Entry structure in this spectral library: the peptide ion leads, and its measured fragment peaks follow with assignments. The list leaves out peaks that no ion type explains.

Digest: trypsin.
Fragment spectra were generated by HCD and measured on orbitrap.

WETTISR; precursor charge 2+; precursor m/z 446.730
102.055 : 6% imm(E)
112.087 : 4% imm(R-NH3)
158.093 : 7% y1-NH3
159.092 : 100% imm(W)
173.129 : 12% internal IS-CO
175.120 : 30% y1
185.093 : 5% internal TT-H2O
201.125 : 7% internal IS
203.104 : 4% internal TT
288.136 : 13% a2
314.136 : 6% internal ETT-H2O
316.131 : 6% b2
332.147 : 3% internal ETT
358.211 : 6% y3-NH3
375.237 : 12% y3
403.223 : 2% internal TTIS
438.217 : 3% precursor-NH3^2
476.285 : 26% y4
559.322 : 4% y5-H2O
577.333 : 80% y5
688.366 : 23% y6-H2O
706.377 : 80% y6
Confidence: 0.99